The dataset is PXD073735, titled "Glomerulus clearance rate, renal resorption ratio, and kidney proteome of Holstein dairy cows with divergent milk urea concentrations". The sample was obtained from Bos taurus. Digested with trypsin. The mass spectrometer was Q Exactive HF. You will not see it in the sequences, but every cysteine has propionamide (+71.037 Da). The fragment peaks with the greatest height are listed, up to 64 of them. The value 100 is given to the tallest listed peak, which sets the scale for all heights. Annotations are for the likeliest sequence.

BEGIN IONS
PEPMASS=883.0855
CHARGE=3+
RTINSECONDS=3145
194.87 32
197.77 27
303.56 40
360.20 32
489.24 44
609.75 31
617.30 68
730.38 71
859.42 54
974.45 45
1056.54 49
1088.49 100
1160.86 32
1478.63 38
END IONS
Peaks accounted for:
360.20 → y(3)
489.24 → y(4)
609.75 → y(10)-NH3^2
617.30 → y(5)
730.38 → y(6)
859.42 → y(7)
974.45 → y(8)
1056.54 → b(10)
1088.49 → y(9)
1478.63 → y(12)
Candidate sequences:
1. LKETVGDLEAINEM(ox)NDELQENAR: 90%
Mods: oxidation on M14
Theoretical neutral mass: 2646.2443 Da
Precursor error: -3.6 ppm
Bonds covered: 9 of 22
Neutral mass: 2646.235 Da
Order taken from the database: L1-A10, N12-M14, N21-R23